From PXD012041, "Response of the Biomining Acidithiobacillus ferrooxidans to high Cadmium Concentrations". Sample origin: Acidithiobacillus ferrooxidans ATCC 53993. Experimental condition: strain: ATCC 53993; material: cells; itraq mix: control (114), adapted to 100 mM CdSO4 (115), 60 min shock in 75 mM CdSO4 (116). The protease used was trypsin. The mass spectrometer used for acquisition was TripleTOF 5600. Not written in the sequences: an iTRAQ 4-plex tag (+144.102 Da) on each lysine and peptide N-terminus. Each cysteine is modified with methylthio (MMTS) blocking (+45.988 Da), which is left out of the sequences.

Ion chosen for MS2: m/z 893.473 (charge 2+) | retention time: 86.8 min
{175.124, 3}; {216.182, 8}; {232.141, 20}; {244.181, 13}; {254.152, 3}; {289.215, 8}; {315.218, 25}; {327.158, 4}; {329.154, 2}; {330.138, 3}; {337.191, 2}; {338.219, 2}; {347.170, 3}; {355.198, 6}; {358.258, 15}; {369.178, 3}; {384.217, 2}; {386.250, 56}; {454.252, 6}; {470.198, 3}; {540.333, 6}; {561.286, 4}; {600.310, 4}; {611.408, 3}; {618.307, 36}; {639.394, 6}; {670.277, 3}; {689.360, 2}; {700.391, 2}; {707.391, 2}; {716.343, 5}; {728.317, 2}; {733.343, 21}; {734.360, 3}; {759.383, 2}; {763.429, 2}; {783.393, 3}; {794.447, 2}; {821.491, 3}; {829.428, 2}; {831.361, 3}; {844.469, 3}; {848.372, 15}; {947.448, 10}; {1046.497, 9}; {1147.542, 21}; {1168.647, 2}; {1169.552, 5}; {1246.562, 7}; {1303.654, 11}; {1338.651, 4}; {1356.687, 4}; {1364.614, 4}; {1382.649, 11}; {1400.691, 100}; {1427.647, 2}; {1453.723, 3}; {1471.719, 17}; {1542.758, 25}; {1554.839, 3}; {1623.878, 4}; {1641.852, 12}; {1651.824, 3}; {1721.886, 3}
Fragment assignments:
232.141 → y2
347.170 → y3
733.343 → y7
848.372 → y8
947.448 → y9
1046.497 → y10
1147.542 → y11
1303.654 → y13
1400.691 → y14
1471.719 → y15
1542.758 → y16
244.181 → b1
315.218 → b2
386.250 → b3
540.333 → b5
639.394 → b6
1168.647 → b11
1554.839 → b15
329.154 → y3-H2O
330.138 → y3-NH3
600.310 → y6-H2O
831.361 → y8-NH3
1453.723 → y15-H2O
821.491 → b8-H2O
216.182 → a1
358.258 → a3
254.152 → int PGV
355.198 → int PGVT
Proposed sequence: VAAPGVTVVDDGTLDGR - 99%
Modifications: only the fixed ones; Calculated monoisotopic mass: 1784.9390 Da; Intensity explained: 71%; Cleavages seen: 13 of 16; Stretches of unproven order: G12-L14, G16-R17